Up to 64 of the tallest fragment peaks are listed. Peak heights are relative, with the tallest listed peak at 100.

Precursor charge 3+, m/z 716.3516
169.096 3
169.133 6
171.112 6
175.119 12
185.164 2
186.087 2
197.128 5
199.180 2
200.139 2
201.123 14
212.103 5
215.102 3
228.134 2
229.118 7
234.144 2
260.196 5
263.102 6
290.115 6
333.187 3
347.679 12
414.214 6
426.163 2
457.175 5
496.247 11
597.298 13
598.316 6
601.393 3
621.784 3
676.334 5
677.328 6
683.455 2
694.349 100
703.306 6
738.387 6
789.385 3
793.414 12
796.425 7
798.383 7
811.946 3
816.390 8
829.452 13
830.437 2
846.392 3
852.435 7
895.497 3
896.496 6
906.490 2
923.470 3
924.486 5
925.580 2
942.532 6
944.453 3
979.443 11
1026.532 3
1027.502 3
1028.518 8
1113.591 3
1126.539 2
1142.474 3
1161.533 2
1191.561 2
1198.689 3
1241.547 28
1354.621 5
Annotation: {"175.119": "y1", "333.187": "y3", "496.247": "y4", "597.298": "y5", "694.349": "y6", "347.679": "y6(2+)", "793.414": "y7", "906.490": "y8", "215.102": "b2", "703.306": "b6", "816.390": "b7", "979.443": "b8", "1126.539": "b9", "1241.547": "b10", "1354.621": "b11", "676.334": "y6-H2O", "677.328": "y6-NH3", "798.383": "b7-H2O", "169.133": "int VP-CO", "197.128": "int VP", "201.123": "int DI-CO", "229.118": "int DI", "263.102": "int FD", "426.163": "int YFD"}
Candidate: VDYSHTLYFDIVPTYGTR, 0.99
Elemental formula: C100H143N23O30
Precursor error: -1.9 ppm
Bond coverage: 12 of 17
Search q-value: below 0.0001
From protein: Glycerophosphocholine phosphodiesterase GDE1 (GDE1, Q02979)
Residues: 765-782

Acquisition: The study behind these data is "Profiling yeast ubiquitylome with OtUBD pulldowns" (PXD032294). The sample analysed here came from Saccharomyces cerevisiae. Conditions of this sample: material: whole cell lysate, affinity pulldown eluate; medium: YPD; time: mid-exponential phase. The protease here was trypsin. The mass spectrometer used for acquisition was Q Exactive.